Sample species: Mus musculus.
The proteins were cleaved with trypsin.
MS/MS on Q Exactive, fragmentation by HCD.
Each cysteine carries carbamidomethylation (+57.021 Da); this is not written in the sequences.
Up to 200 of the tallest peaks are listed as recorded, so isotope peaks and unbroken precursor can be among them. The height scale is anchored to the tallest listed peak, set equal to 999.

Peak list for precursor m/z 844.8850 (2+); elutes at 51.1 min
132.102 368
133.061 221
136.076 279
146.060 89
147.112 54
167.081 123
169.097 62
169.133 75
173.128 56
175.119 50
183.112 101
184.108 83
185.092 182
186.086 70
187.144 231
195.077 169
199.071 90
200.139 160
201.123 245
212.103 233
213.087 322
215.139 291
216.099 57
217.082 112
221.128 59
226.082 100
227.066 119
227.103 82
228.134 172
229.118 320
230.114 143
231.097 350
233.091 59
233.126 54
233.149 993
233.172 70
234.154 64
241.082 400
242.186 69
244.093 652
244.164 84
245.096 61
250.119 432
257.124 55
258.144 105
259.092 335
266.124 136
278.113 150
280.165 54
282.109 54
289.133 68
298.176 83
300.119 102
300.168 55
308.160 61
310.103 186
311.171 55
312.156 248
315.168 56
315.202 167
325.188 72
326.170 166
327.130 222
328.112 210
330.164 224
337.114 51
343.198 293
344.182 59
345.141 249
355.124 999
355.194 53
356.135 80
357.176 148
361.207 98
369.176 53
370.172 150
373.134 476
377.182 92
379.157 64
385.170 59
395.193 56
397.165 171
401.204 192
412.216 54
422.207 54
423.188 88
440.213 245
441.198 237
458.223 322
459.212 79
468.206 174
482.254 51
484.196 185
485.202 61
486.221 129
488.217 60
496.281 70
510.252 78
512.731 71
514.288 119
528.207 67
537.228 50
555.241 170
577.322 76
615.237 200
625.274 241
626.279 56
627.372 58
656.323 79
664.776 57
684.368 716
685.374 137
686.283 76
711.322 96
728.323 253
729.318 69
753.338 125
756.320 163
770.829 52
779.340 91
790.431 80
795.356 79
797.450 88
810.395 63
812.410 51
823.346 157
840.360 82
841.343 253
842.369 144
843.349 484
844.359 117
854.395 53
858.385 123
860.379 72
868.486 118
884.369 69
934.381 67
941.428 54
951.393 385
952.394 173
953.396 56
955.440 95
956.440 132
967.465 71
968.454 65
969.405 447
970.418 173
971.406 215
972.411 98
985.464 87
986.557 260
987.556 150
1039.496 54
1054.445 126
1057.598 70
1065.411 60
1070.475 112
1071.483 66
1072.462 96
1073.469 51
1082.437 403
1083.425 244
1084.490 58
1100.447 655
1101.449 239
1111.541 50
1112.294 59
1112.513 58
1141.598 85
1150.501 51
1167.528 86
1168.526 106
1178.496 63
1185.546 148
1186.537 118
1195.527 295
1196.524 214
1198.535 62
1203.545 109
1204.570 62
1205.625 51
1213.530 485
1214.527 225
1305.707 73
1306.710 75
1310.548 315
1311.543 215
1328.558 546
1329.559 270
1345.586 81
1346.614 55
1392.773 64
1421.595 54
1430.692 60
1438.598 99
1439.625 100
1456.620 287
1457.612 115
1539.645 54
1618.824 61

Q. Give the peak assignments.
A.
- y1 +L, 132.102
- y2 +T, 233.149
- y3 +Q, 361.207
- y8, 985.464
- y10 +SM, 1203.545
- b2 +EE, 259.092
- b3 +N, 373.134
- b4 +L, 486.221
- b7 +SMH, 841.343
- b8 +Q, 969.405
- b9 +M, 1100.447
- b10 +L, 1213.530
- b11 +D, 1328.558
- b11²⁺, 664.776
- b12 +Q, 1456.620
- b13²⁺ +T, 779.340
- y2-H2O, 215.139
- y3-H2O, 343.198
- y3-NH3, 344.182
- y4-H2O, 458.223
- y4-NH3, 459.212
- y8-H2O, 967.465
- y8-NH3, 968.454
- y10-H2O, 1185.546
- b2-H2O, 241.082
- b3-H2O, 355.124
- b4-H2O, 468.206
- b5-H2O, 555.241
- b6-H2O, 686.283
- b7-H2O, 823.346
- b8-H2O, 951.393
- b9-H2O, 1082.437
- b9-NH3, 1083.425
- b10-H2O, 1195.527
- b11-H2O, 1310.548
- b12-H2O, 1438.598
- b13-H2O, 1539.645
- b13-NH3²⁺, 770.829
- a2, 231.097
- a3, 345.141
- int LS-CO, 173.128
- int LS-H2O, 183.112
- int NL-CO, 200.139
- int LS, 201.123
- int QT-H2O, 212.103
- int EN-CO, 216.099
- int EN-H2O, 226.082
- int NL, 228.134
- int LD, 229.118
- int QT, 230.114
- int EN, 244.093
- int HQ, 266.124
- int SMH, 356.135
- int ENL, 357.176
- int MHQ, 397.165
- int SMHQ, 484.196
- int QMLD, 488.217
- int HQML, 510.252
- int MHQM, 528.207
- y2+i, 234.154
- int EN+i, 245.096
- int SMHQ+i, 485.202
- b8-H2O+i, 952.394
- b8-H2O+2i, 953.396
- b9+i, 1101.449
- b10-H2O+i, 1196.524
- b10+i, 1214.527
- b11-H2O+i, 1311.543
- b11+i, 1329.559
- b12+i, 1457.612

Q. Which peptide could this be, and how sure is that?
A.
* EENLSMHQMLDQTL [0.99]